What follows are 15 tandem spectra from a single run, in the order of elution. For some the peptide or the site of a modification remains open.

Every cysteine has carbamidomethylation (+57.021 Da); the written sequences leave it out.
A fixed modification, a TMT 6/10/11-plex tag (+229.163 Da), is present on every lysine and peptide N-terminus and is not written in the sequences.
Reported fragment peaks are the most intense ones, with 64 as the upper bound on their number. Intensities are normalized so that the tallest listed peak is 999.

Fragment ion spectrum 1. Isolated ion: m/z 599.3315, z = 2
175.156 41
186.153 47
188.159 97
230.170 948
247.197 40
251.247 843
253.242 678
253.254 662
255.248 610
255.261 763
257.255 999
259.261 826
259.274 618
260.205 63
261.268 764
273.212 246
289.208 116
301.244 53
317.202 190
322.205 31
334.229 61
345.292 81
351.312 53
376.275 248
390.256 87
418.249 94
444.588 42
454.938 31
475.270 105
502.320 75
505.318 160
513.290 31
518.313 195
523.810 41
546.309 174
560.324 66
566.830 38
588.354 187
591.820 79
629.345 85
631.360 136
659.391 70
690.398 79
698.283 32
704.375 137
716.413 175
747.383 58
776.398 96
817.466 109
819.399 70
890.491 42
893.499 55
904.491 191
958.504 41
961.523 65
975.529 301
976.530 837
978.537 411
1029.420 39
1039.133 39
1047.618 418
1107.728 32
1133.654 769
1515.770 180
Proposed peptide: STGAM[+15.9949]EK
Probability: 0.90
Alternatives: none in contention
What each peak is:
- cleaved tag, 230.170
- a1, 289.208
- b1, 317.202
- y1, 376.275
- a2, 390.256
- b2, 418.249
- b3, 475.270
- y2, 505.318
- a4, 518.313
- b4, 546.309
- y3-CH4SO, 588.354
- b5-CH4SO, 629.345
- y4-CH4SO, 659.391
- y5-CH4SO, 716.413
- y6-CH4SO, 817.466

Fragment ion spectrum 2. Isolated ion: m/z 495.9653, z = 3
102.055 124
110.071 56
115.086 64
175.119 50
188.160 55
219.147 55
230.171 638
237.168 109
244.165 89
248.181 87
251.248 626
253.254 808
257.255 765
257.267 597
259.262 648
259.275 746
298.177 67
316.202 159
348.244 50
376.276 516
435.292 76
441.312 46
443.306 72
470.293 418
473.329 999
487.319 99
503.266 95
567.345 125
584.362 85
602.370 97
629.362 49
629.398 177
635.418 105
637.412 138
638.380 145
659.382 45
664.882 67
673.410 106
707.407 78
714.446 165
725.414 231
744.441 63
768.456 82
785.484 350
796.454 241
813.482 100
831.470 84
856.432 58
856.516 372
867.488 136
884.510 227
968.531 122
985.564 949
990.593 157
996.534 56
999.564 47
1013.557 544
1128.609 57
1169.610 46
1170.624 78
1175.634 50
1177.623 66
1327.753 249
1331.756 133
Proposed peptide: TRPASAAEPK
Probability: 0.99
Alternatives: none in contention
What each peak is:
- imm(E), 102.055
- cleaved tag, 230.171
- y2^2, 237.168
- b2^2, 244.165
- y1, 376.276
- b2-NH3, 470.293
- y2, 473.329
- b2, 487.319
- b3-NH3, 567.345
- b3, 584.362
- y3, 602.370
- b4-NH3, 638.380
- y4, 673.410
- b5-NH3, 725.414
- y5, 744.441
- a6, 785.484
- b6-NH3, 796.454
- b6, 813.482
- y6, 831.470
- a7, 856.516
- b7-NH3, 867.488
- b7, 884.510
- a8, 985.564
- b8-NH3, 996.534
- y8, 999.564
- b8, 1013.557

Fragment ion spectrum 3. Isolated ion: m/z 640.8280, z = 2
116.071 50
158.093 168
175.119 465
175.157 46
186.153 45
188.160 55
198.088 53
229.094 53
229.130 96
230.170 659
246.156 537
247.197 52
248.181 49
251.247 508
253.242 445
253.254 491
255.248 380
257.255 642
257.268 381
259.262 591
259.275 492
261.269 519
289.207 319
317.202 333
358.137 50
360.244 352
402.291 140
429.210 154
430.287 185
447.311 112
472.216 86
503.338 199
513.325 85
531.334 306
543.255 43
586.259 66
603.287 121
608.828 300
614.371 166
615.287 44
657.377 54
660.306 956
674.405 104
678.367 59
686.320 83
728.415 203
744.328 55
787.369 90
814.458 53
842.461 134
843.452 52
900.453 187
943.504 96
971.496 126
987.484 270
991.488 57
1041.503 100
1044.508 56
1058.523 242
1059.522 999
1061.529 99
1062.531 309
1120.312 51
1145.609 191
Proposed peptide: SLTM[+15.9949]NNEAR
Probability: 0.99
Alternatives: none in contention
What each peak is:
- y1-NH3, 158.093
- y1, 175.119
- y2-NH3, 229.130
- cleaved tag, 230.170
- y2, 246.156
- a1, 289.207
- b1, 317.202
- internal NNE, 358.137
- a2, 402.291
- b2, 430.287
- y4-NH3, 472.216
- a3, 503.338
- b3-H2O, 513.325
- b3, 531.334
- y5-NH3, 586.259
- y5, 603.287
- precursor-CH4SO^2, 608.828
- b4-CH4SO, 614.371
- b4, 678.367
- y6-CH4SO, 686.320
- b5-CH4SO, 728.415
- y7-CH4SO, 787.369
- b6-CH4SO, 842.461
- y8-CH4SO, 900.453
- b7-CH4SO, 971.496

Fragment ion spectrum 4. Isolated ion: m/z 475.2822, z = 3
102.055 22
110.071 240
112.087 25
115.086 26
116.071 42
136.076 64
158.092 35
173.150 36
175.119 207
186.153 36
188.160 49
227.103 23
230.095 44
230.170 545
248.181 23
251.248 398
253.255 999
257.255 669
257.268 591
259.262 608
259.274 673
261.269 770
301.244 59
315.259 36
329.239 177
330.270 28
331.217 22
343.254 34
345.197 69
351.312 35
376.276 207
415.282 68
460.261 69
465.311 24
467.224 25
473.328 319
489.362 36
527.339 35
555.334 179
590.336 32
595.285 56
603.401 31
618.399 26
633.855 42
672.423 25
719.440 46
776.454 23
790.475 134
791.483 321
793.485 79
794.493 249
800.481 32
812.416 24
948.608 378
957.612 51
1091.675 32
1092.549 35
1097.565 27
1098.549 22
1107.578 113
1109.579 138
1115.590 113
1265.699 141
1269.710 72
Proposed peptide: LKEQYER
Probability: 0.90
Alternatives: none in contention
What each peak is:
- imm(E), 102.055
- imm(R-NH3), 112.087
- imm(Y), 136.076
- y1-NH3, 158.092
- y1, 175.119
- cleaved tag, 230.170
- a1, 315.259
- b1, 343.254
- b3^2, 415.282
- y3, 467.224
- y4, 595.285
- b4, 957.612

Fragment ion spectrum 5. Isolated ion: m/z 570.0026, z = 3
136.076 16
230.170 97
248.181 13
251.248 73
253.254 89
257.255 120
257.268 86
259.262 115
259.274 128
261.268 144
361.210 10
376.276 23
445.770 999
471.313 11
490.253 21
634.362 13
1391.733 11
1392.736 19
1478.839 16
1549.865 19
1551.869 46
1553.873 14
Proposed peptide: MEINKEEK
Probability: 0.90
Alternatives: none in contention
What each peak is:
- cleaved tag, 230.170
- b1, 361.210
- y1, 376.276
- b2, 490.253
- y3, 634.362

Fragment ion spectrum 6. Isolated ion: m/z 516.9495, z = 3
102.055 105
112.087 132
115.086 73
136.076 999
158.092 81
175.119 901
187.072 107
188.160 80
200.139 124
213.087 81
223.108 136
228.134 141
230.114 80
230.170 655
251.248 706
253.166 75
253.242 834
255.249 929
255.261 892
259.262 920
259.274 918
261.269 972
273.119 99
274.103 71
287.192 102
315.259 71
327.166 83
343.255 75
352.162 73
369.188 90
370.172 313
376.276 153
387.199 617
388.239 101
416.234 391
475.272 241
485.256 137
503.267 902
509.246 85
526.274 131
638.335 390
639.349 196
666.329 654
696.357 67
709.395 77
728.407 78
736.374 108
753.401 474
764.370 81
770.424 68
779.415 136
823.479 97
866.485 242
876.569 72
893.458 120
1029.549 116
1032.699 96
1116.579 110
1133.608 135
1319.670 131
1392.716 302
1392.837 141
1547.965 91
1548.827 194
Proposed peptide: GESYLNLRPDR
Probability: 0.99
Alternatives: none in contention
What each peak is:
- imm(E), 102.055
- imm(R-NH3), 112.087
- imm(Y), 136.076
- y1-NH3, 158.092
- y1, 175.119
- internal LN-CO, 200.139
- internal PD, 213.087
- internal LN, 228.134
- cleaved tag, 230.170
- y2-NH3, 273.119
- b1, 287.192
- y3-H2O, 369.188
- y3-NH3, 370.172
- y3, 387.199
- a2, 388.239
- b2, 416.234
- a3, 475.272
- b3-H2O, 485.256
- b3, 503.267
- y4-NH3, 526.274
- a4, 638.335
- b4, 666.329
- y6-NH3, 753.401
- y6, 770.424
- b5, 779.415
- y7-NH3, 866.485
- b6, 893.458
- y8-NH3, 1029.549
- y9-NH3, 1116.579
- y9, 1133.608
- precursor, 1548.827

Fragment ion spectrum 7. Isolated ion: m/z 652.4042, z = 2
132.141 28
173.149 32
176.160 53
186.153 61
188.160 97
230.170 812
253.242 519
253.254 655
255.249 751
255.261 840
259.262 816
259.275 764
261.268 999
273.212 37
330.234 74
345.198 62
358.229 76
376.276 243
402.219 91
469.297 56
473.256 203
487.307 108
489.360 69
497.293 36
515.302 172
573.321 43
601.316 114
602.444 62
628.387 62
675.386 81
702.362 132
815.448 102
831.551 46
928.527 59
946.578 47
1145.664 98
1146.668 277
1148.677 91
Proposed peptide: QDQTLLK
Probability: 0.90
Alternatives: none in contention
What each peak is:
- cleaved tag, 230.170
- a1, 330.234
- b1, 358.229
- y1, 376.276
- b2, 473.256
- y2, 489.360
- a3, 573.321
- b3, 601.316
- y3, 602.444
- b4, 702.362
- b5, 815.448
- y5, 831.551
- b6, 928.527
- y6, 946.578

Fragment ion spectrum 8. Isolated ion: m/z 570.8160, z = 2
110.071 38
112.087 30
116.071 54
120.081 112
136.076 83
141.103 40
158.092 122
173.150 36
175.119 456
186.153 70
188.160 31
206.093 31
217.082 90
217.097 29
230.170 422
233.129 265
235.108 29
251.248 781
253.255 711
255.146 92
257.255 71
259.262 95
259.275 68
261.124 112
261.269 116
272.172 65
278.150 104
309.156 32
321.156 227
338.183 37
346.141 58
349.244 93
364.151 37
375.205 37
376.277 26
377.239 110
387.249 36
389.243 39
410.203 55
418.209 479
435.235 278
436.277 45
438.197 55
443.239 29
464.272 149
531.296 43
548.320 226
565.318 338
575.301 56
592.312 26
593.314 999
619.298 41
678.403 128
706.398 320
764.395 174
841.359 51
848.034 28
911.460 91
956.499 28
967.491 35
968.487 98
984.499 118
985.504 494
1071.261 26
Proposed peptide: FSEIPYR
Probability: 0.99
Alternatives: none in contention
What each peak is:
- imm(R-NH3), 112.087
- imm(F), 120.081
- imm(Y), 136.076
- y1-NH3, 158.092
- y1, 175.119
- internal SE, 217.082
- cleaved tag, 230.170
- internal PY-CO, 233.129
- internal PY, 261.124
- y2-NH3, 321.156
- y2, 338.183
- a1, 349.244
- b1, 377.239
- y3-NH3, 418.209
- y3, 435.235
- a2, 436.277
- b2, 464.272
- y4-NH3, 531.296
- y4, 548.320
- a3, 565.318
- b3-H2O, 575.301
- b3, 593.314
- a4, 678.403
- b4, 706.398
- y6, 764.395

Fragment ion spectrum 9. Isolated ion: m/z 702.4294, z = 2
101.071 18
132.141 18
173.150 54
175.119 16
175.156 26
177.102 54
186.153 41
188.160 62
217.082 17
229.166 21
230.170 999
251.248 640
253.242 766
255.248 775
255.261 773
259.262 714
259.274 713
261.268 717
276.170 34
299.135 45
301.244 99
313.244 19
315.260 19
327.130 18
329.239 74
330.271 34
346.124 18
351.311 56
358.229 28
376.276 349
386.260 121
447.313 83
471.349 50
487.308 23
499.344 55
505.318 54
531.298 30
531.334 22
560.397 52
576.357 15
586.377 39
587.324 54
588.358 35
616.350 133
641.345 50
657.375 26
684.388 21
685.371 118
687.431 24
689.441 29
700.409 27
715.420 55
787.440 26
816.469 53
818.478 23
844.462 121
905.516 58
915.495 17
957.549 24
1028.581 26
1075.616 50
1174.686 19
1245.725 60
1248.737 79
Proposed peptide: VGISEEIAK
Probability: 0.90
Alternatives: none in contention
What each peak is:
- cleaved tag, 230.170
- a1, 301.244
- b1, 329.239
- y1, 376.276
- b2, 386.260
- y2, 447.313
- a3, 471.349
- b3, 499.344
- y3, 560.397
- b4, 586.377
- y4, 689.441
- b5, 715.420
- a6, 816.469
- y5, 818.478
- b6, 844.462
- y6, 905.516
- b7, 957.549
- b8, 1028.581
- y8, 1075.616

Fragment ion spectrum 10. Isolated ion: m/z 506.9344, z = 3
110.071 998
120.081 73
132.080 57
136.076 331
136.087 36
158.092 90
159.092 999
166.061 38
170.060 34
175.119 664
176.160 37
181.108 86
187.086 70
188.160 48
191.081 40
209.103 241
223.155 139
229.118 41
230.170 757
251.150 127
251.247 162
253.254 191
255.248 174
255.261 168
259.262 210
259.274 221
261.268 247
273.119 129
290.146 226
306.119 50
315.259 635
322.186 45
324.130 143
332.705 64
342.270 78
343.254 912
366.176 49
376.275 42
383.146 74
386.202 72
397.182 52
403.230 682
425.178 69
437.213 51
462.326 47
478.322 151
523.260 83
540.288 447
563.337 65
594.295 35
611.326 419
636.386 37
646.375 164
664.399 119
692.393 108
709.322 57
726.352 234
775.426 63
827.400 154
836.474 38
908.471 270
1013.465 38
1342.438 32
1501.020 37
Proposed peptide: IYWTDAHLDR
Probability: 0.99
Alternatives: none in contention
What each peak is:
- imm(H), 110.071
- imm(Y), 136.076
- y1-NH3, 158.092
- imm(W), 159.092
- y1, 175.119
- internal AH-CO, 181.108
- internal AH, 209.103
- internal HL-CO, 223.155
- internal LD, 229.118
- cleaved tag, 230.170
- internal HL, 251.150
- y2-NH3, 273.119
- y2, 290.146
- a1, 315.259
- internal AHL, 322.186
- internal DAH, 324.130
- b1, 343.254
- internal HLD, 366.176
- y3-NH3, 386.202
- y3, 403.230
- internal TDAH, 425.178
- internal DAHL, 437.213
- a2, 478.322
- y4-NH3, 523.260
- y4, 540.288
- y5-NH3, 594.295
- y5, 611.326
- a3, 664.399
- b3, 692.393
- y6-NH3, 709.322
- y6, 726.352
- b4-H2O, 775.426
- y7, 827.400
- b5, 908.471

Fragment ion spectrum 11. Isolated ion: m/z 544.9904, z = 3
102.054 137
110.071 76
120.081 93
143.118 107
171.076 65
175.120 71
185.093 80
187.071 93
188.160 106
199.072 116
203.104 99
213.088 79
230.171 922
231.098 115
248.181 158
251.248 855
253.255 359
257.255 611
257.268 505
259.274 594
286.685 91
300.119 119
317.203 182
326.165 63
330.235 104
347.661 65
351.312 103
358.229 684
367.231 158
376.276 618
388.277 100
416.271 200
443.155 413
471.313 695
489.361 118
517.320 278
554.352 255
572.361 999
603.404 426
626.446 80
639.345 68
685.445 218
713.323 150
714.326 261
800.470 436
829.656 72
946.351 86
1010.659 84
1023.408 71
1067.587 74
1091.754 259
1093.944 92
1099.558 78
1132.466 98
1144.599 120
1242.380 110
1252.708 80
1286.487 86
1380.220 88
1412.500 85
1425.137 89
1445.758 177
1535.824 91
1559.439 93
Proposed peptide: QITIDTEGGLK
Probability: 0.99
Alternatives: none in contention
What each peak is:
- imm(E), 102.054
- cleaved tag, 230.171
- a1, 330.235
- b1, 358.229
- y1, 376.276
- b2, 471.313
- y2, 489.361
- b3-H2O, 554.352
- b3, 572.361
- y4, 603.404
- b4, 685.445
- b5, 800.470
- b9, 1144.599

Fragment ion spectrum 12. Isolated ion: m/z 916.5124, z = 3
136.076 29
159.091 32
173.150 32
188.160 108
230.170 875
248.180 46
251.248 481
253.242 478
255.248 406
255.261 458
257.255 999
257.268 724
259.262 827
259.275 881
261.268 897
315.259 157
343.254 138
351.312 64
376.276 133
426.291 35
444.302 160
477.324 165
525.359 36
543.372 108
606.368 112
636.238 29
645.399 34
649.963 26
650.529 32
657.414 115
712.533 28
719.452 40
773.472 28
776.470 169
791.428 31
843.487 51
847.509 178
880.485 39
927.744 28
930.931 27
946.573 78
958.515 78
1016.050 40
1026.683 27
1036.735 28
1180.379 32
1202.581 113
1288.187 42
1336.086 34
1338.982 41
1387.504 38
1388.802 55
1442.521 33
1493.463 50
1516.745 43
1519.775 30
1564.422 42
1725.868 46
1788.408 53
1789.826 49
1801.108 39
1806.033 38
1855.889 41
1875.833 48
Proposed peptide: LTVNWDEDKNQVAGIETK
Probability: 0.99
Alternatives: none in contention
What each peak is:
- imm(W), 159.091
- cleaved tag, 230.170
- a1, 315.259
- b1, 343.254
- y1, 376.276
- b2-H2O, 426.291
- b2, 444.302
- y2, 477.324
- b3-H2O, 525.359
- b3, 543.372
- y3, 606.368
- b4, 657.414
- y4, 719.452
- y10^2, 773.472
- y5, 776.470
- b5, 843.487
- y6, 847.509
- y7, 946.573
- b6, 958.515
- b8, 1202.581

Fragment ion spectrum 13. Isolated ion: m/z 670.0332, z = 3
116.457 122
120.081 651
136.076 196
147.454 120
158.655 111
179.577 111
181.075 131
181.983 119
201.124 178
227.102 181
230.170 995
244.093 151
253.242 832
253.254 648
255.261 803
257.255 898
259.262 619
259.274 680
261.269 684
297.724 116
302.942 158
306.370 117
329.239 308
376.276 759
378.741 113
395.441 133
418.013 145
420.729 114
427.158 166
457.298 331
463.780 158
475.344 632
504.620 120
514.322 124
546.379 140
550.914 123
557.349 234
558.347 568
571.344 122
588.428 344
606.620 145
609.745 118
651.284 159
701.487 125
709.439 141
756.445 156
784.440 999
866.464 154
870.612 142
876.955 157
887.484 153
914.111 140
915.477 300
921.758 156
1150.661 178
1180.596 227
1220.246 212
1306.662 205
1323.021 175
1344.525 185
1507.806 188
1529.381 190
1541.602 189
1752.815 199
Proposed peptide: VQTPEMFDQDIVK
Probability: 0.99
Alternatives: none in contention
What each peak is:
- imm(F), 120.081
- cleaved tag, 230.170
- b1, 329.239
- y1, 376.276
- b2, 457.298
- y2, 475.344
- b3, 558.347
- y3, 588.428
- a5, 756.445
- b5, 784.440
- a6, 887.484
- b6, 915.477

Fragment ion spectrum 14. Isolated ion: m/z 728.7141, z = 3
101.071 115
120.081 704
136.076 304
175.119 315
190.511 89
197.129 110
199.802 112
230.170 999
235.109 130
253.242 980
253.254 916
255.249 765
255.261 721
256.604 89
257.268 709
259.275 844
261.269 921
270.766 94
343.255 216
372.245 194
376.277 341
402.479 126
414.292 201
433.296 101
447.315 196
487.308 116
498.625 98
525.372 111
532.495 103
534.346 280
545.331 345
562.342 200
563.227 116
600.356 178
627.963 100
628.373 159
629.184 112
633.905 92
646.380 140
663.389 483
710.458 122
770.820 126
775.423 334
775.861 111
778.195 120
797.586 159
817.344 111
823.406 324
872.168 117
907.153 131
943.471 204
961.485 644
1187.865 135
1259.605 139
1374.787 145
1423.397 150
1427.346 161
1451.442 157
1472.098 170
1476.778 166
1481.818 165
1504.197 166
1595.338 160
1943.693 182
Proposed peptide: IAMTEADFDGQLESAK
Probability: 0.99
Alternatives: none in contention
What each peak is:
- imm(Q), 101.071
- imm(F), 120.081
- cleaved tag, 230.170
- b1, 343.255
- y1, 376.277
- b2, 414.292
- y2, 447.315
- y3, 534.346
- b3, 545.331
- b4-H2O, 628.373
- b4, 646.380
- y4, 663.389
- b5, 775.423
- b7-H2O, 943.471
- b7, 961.485

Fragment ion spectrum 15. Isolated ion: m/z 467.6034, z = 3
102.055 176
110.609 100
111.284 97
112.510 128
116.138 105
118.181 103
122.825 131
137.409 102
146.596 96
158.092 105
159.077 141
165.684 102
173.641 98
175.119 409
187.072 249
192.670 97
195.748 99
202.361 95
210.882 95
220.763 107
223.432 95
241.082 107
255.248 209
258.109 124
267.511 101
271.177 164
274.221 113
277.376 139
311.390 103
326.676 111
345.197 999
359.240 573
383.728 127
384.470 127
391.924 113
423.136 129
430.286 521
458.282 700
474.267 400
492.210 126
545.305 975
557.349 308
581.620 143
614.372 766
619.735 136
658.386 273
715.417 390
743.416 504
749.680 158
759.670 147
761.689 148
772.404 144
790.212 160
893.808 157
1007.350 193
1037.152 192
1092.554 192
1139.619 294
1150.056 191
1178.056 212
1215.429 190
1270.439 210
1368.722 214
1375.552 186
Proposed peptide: DLVGELADAIR
Probability: 0.50
Alternatives: DIVGELADAIR (prob. 0.50)
These differ only by I and L, which have the same mass.
What each peak is under the best match:
- imm(E), 102.055
- y1-NH3, 158.092
- internal GE-CO, 159.077
- y1, 175.119
- internal GE, 187.072
- internal ADA, 258.109
- y2-NH3, 271.177
- b1, 345.197
- y3, 359.240
- a2, 430.286
- b2, 458.282
- y4, 474.267
- y5, 545.305
- b3, 557.349
- b4, 614.372
- y6, 658.386
- a5, 715.417
- b5, 743.416

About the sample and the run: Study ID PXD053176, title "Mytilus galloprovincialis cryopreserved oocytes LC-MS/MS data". The sample under study is from Mytilus galloprovincialis. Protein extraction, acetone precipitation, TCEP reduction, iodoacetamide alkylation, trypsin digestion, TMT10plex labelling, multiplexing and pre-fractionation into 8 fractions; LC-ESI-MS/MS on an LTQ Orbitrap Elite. Conditions of this sample: material: oocytes; multiplexed conditions: seawater control, DMSO 1.5 M, ethylene glycol 1.5 M, each cryoprotectant with flash freezing or monitored slow freezing; fraction: 4. Protein cleavage by trypsin. Data were collected on LTQ Orbitrap Elite.